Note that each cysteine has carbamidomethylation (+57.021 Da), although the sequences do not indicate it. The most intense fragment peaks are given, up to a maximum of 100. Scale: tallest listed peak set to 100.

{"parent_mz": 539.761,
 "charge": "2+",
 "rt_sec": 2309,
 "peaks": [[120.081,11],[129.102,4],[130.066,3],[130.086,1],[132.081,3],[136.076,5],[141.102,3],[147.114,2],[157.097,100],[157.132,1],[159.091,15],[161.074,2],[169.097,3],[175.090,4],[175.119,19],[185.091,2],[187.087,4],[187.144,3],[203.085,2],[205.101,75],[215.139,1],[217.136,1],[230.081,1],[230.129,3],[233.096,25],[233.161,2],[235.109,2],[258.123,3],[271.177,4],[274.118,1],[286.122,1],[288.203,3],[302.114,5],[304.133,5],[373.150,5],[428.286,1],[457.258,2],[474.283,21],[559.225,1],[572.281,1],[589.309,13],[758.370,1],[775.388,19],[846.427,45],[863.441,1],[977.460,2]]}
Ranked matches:
- TMAWDWIR, almost certain
Chemical formula: C50H71N13O12S
Theoretical neutral mass: 1077.5066 Da
Matched intensity: 63%
Bond coverage: 7 of 7
Protein match: Aminopeptidase (ENPEP, A0A8V0XJV4)
Position in protein: 849-856
Protein's organism: Gallus gallus
Precursor neutral mass: 1077.507 Da
Stretches of unproven order: none
Peak labels: 159.091 [imm W] | 175.090 [MA-CO internal] | 175.119 [y(1)] | 203.085 [MA internal] | 205.101 [a(2)] | 230.129 [AW-CO internal] | 233.096 [b(2)] | 258.123 [AW internal] | 271.177 [y(2)-NH3] | 274.118 [WD-CO internal] | 286.122 [b(3)-H2O] | 288.203 [y(2)] | 302.114 [WD internal] | 304.133 [b(3)] | 373.150 [AWD internal] | 457.258 [y(3)-NH3] | 474.283 [y(3)] | 572.281 [y(4)-NH3] | 589.309 [y(4)] | 758.370 [y(5)-NH3] | 775.388 [y(5)] | 846.427 [y(6)] | 977.460 [y(7)]

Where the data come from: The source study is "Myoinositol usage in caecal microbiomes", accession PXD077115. Material from Gallus gallus was analysed. Experimental condition: material: enrichment culture cell pellet from caecal digesta; treatment: 13C-labelled myo-inositol, 1 mM; dose: 1 mM; time: 8 hour incubation; medium: anaerobic minimal medium, 39 °C. Peptides were generated by digestion with trypsin. Note that the data were acquired on Q Exactive HF with HCD fragmentation.